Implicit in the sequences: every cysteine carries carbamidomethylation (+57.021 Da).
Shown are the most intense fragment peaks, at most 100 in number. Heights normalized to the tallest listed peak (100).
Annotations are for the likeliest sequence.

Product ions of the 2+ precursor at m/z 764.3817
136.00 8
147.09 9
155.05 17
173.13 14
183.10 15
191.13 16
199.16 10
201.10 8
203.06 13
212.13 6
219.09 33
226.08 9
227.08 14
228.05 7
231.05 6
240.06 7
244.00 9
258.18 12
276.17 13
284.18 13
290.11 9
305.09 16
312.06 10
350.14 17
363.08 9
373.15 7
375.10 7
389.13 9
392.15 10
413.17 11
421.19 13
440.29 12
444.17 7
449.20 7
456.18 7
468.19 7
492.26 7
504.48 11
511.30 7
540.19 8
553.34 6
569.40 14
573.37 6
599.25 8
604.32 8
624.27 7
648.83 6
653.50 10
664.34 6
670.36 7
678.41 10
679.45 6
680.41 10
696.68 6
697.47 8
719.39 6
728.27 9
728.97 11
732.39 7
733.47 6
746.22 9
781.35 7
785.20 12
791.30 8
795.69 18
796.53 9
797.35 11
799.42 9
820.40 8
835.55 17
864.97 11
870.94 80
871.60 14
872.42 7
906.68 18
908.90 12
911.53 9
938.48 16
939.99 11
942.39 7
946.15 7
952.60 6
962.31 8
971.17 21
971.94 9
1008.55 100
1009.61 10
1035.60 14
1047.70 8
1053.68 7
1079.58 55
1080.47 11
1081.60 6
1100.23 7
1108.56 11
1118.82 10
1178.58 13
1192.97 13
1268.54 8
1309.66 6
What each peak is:
- y9, 1008.55
- y10, 1079.58
- b2, 219.09
- b3, 350.14
- y1, 155.05
- a2, 191.13
- y5, 569.40
- a4, 421.19
- y11, 1178.58
- y10 isotope, 1080.47
- y9 isotope, 1009.61
- y8, 911.53
- b2-18, 201.10
- y6, 697.47
- b6-18, 599.25
- a5, 492.26
- b7, 732.39
- b4, 449.20
- b9-17, 942.39
- y4, 456.18
- y2, 212.13
- y12, 1309.66
Candidate: FAMVAPDVQIEDGK[Label:13C(6)15N(2)] [0.99]
Chemical formula: C61[13C]6H106N14[15N]2O22S
Calculated monoisotopic mass: 1526.7530 Da
Error: -2.7 ppm
Backbone bonds with an ion: 11 of 13
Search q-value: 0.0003
Protein: SUMO-activating enzyme subunit 2 (UBA2, Q9UBT2)
Position in protein: 473-486
Observed mass: 1526.749 Da

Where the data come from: Sample: Homo sapiens. Sample conditions: strain: HEK293 Flp-In T-REx; material: whole cell lysate; medium: SILAC DMEM high glucose with 10% dialyzed FBS; time: 72 h after siRNA transfection; silac mix: TRABD siRNA versus non-targeting siRNA. Protein digestion was performed with trypsin. Instrument used: Orbitrap Ascend. Fragmentation used: HCD. Fragments were measured at unit resolution, so match them within 0.5 m/z.